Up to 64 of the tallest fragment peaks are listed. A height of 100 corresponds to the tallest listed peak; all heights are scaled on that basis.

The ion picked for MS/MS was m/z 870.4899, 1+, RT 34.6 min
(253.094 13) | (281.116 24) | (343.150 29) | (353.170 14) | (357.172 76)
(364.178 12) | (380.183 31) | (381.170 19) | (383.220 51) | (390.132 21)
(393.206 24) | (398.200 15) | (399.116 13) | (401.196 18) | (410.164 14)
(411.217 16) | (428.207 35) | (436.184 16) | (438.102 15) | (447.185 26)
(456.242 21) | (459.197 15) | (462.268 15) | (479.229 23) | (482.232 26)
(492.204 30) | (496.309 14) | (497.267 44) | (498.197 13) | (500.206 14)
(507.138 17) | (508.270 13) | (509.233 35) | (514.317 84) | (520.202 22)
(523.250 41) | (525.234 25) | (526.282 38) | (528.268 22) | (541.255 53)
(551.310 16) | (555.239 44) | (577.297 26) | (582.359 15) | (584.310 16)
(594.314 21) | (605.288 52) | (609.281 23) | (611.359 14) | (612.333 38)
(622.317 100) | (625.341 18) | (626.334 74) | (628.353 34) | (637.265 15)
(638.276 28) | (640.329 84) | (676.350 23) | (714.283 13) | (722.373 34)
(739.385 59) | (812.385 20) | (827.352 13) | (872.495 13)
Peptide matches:
1. LENPSVVL 99%
Share of listed intensity explained: 37%; Protein match: Rho guanine nucleotide exchange factor 26 (ARHGEF26, Q96DR7); Organism: Homo sapiens; Observed mass: 869.483 Da
Fragment matches: b3 357.172 | PSVV internal 383.220 | NPSV internal 398.200 | y5-18 496.309 | y5 514.317 | b5-18 523.250 | b5 541.255 | a6 612.333 | b6-18 622.317 | y6 628.353 | b6 640.329 | b7-17 722.373 | b7 739.385

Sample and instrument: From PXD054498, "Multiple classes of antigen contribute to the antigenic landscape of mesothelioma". Source organism: Homo sapiens. Experimental condition: material: pleural effusion cells; clinical group: epithelioid malignant pleural mesothelioma; extract: HLA class I peptides (W6/32 immunoprecipitation). Keep in mind that nobody digested this sample with a protease before measuring it. The instrument in this experiment was Bruker Daltonics timsTOF series.